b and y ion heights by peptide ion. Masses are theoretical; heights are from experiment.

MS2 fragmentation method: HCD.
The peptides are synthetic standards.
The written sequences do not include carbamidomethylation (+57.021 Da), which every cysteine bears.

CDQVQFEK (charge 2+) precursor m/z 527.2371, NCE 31
147.113; 629 (y1)
276.065; 809 (b2)
276.155; 370 (y2)
404.123; 999 (b3)
423.224; 999 (y3)
503.192; 300 (b4)
551.282; 819 (y4)
631.250; 140 (b5)
650.351; 969 (y5)
778.409; 759 (y6)
893.436; 729 (y7)

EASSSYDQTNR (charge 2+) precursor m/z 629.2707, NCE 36
175.119; 220 (y1)
201.087; 310 (b2)
288.119; 50 (b3)
289.162; 190 (y2)
390.210; 310 (y3)
518.268; 999 (y4)
633.295; 979 (y5)
796.358; 829 (y6)
883.390; 889 (y7)
970.422; 529 (y8)
1057.454; 689 (y9)
1128.492; 30 (y10)

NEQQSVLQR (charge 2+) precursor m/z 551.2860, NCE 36
175.119; 380 (y1)
244.093; 320 (b2)
303.178; 310 (y2)
372.151; 150 (b3)
416.262; 719 (y3)
515.330; 290 (y4)
602.362; 999 (y5)
730.421; 939 (y6)
858.479; 839 (y7)
987.522; 70 (y8)

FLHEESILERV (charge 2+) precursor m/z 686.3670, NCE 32
261.160; 30 (b2)
274.187; 70 (y2)
398.219; 300 (b3)
403.230; 30 (y3)
516.314; 70 (y4)
527.261; 60 (b4)
556.291; 999 (y9²⁺)
612.833; 90 (y10²⁺)
627.828; 20 (b10²⁺)
629.398; 50 (y5)
656.304; 30 (b5)
716.430; 260 (y6)
743.336; 30 (b6)
845.473; 500 (y7)
974.515; 819 (y8)
1111.574; 300 (y9)

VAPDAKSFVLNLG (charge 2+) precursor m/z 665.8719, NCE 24
171.113; 190 (b2)
189.123; 170 (y2)
303.166; 110 (y3)
416.250; 60 (y4)
454.230; 30 (b5)
514.792; 30 (b10²⁺)
515.319; 20 (y5)
571.814; 190 (b11²⁺)
580.819; 999 (y11²⁺)
582.325; 20 (b6)
616.338; 90 (y12²⁺)
628.356; 120 (b12²⁺)
816.425; 50 (b8)
915.493; 80 (b9)
1028.578; 90 (b10)
1142.620; 110 (b11)
1160.631; 110 (y11)

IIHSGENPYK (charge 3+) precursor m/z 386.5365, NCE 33
147.113; 549 (y1)
204.118; 500 (y3²⁺)
227.175; 20 (b2)
310.176; 559 (y2)
364.234; 450 (b3)
407.229; 999 (y3)
451.266; 80 (b4)
466.217; 410 (y8²⁺)
508.288; 140 (b5)
521.272; 130 (y4)
522.759; 60 (y9²⁺)
637.330; 290 (b6)
650.314; 30 (y5)
707.336; 120 (y6)
751.373; 110 (b7)
794.368; 539 (y7)

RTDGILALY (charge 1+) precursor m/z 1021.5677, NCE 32
258.156; 50 (b2)
295.165; 20 (y2)
373.183; 999 (b3)
430.204; 50 (b4)
543.289; 50 (b5)
656.373; 70 (b6)
727.410; 120 (b7)
840.494; 160 (b8)

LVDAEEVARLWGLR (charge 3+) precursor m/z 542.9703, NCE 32
175.119; 30 (y1)
213.160; 70 (b2)
328.187; 20 (b3)
485.801; 20 (y8²⁺)
550.322; 60 (y9²⁺)
614.844; 50 (y10²⁺)
650.362; 200 (y11²⁺)
707.875; 999 (y12²⁺)
757.410; 190 (y13²⁺)

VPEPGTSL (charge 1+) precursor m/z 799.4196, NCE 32
197.128; 70 (b2)
219.134; 20 (y2)
320.182; 30 (y3)
326.171; 70 (b3)
474.256; 999 (y5)
480.245; 30 (b5)
581.293; 40 (b6)
603.298; 40 (y6)
668.325; 30 (b7)
700.351; 120 (y7)

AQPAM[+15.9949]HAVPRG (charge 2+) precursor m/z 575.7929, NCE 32
200.103; 190 (b2)
318.682; 70 (y6²⁺)
329.193; 160 (y3)
392.200; 100 (y7²⁺)
427.719; 50 (y8²⁺)
428.262; 80 (y4)
476.245; 999 (y9²⁺)
499.299; 160 (y5)
636.358; 220 (y6)
783.393; 50 (y7)
854.430; 30 (y8)
951.483; 539 (y9)

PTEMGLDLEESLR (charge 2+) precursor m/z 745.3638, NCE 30
175.119; 160 (y1)
199.108; 330 (b2)
288.203; 20 (y2)
328.150; 509 (b3)
375.235; 110 (y3)
459.191; 130 (b4)
504.278; 140 (y4)
516.212; 50 (b5)
581.792; 70 (y10²⁺)
629.296; 90 (b6)
633.320; 200 (y5)
744.323; 100 (b7)
746.404; 380 (y6)
857.407; 20 (b8)
861.431; 579 (y7)
974.515; 250 (y8)
1031.537; 999 (y9)
1162.577; 609 (y10)
1291.620; 539 (y11)
1392.667; 310 (y12)